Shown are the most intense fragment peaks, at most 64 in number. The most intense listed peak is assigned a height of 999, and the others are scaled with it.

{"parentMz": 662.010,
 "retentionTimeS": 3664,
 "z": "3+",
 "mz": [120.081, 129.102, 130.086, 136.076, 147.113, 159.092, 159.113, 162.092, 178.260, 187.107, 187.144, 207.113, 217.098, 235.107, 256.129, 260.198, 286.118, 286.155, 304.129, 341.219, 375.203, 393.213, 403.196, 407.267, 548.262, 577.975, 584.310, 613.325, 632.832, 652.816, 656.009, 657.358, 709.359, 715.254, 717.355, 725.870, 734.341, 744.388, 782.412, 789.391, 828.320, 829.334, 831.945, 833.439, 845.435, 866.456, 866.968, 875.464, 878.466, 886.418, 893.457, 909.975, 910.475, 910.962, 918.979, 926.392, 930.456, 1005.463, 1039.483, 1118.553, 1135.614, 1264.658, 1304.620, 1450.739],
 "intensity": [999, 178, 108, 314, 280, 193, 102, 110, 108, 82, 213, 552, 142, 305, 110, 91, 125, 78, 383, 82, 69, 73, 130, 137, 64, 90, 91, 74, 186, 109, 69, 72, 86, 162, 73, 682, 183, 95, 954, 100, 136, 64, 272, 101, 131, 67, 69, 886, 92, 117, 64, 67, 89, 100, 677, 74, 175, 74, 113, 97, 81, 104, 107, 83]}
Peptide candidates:
- FSSVLWEEKAREDFIK [near certain, 99%]
Modifications: none
Formula: C92H138N22O27
Bond coverage: 11 of 15
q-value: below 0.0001
Species: Mus musculus
Measured neutral mass: 1983.008 Da
Order taken from the database: E8-K9, A10-D13
Identified fragments: 120.08 [F immonium], 129.10 [y1-H2O], 130.09 [y1-NH3], 147.11 [y1], 159.09 [W immonium], 159.11 [int SV-CO], 187.11 [int SV], 207.11 [a2], 217.10 [b2-H2O], 235.11 [b2], 260.20 [y2], 304.13 [b3-H2O], 403.20 [b4-H2O], 407.27 [y3], 632.83 [y10(2+)], 656.01 [p-H2O(3+)], 717.36 [y11-NH3(2+)], 725.87 [y11(2+)], 782.41 [y12(2+)], 789.39 [b13(2+)], 831.95 [y13(2+)], 866.46 [y14-H2O(2+)], 875.46 [y14(2+)], 878.47 [y7], 909.98 [y15-H2O(2+)], 910.48 [y15-NH3(2+)], 918.98 [y15(2+)], 1135.61 [y9], 1264.66 [y10], 1450.74 [y11]

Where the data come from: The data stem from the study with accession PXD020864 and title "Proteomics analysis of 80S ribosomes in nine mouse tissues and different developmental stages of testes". Taxon: Mus musculus. enzyme=trypsin. Precursors were fragmented using HCD; instrument: Orbitrap Fusion Lumos.